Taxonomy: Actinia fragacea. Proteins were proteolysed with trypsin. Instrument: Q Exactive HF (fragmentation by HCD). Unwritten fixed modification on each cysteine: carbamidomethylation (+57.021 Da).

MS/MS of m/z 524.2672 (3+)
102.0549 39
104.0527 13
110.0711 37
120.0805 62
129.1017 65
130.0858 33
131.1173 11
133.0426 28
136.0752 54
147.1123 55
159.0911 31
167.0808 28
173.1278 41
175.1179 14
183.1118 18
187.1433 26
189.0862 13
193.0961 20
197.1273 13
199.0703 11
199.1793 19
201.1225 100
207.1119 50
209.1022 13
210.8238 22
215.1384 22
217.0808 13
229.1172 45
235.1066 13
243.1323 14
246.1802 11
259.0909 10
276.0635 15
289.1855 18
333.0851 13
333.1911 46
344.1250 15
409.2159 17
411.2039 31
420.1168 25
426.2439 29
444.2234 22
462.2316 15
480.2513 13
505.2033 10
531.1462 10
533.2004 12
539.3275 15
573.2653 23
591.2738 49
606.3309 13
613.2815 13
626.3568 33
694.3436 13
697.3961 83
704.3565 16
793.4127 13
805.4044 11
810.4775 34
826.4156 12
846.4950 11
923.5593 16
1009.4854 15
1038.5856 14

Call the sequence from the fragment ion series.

Converting the precursor at m/z 524.2672 (3+) to neutral mass gives 1569.780 Da.

y series, C-terminal end first, starting from the mass of water plus a proton (19.018):
y1 147.1123: +128.0945 = K
y3 289.1855: +142.0732 = a gap consistent with A + A
y4 426.2439: +137.0584 = H
y5 539.3275: +113.0836 = L/I
y6 626.3568: +87.0293 = S
y7 697.3961: +71.0393 = A
y8 810.4775: +113.0814 = L/I
y9 923.5593: +113.0818 = L/I
y10 1038.5856: +115.0263 = D
Remainder from the last y ion to MH+: 532.20 = an open gap

For the b series, read from the N-terminus and start from a proton (1.007):
b2 229.1172: +228.1099 = possibly D + L/I, or E + V, or M + P (order not shown)
b ion 533.2004: +304.0832 = an open gap

Reading, N- to C-terminus: <228.1099><304.0832>DLLASLH<142.0732>K (unresolved stretches are given as masses). Any L could be I.

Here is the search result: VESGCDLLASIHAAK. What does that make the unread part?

228.1099 = VE (calculated 228.111)
304.0832 = SGC(cam) (calculated 304.084)
142.0732 = AA (calculated 142.074)
Its calculated mass is 1569.782 Da, and the precursor gives 1569.780.

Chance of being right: 99%
Peak labels: 102.0549 E immonium | 110.0711 H immonium | 129.1017 y1-18 | 130.0858 y1-17 | 133.0426 C(cam) immonium | 147.1123 y1 | 201.1225 a2 | 229.1172 b2 | 289.1855 y3 | 333.0851 internal GCD | 409.2159 y4-17 | 420.1168 internal SGCD | 426.2439 y4 | 505.2033 a5 | 533.2004 b5 | 539.3275 y5 | 626.3568 y6 | 697.3961 y7 | 810.4775 y8 | 923.5593 y9 | 1038.5856 y10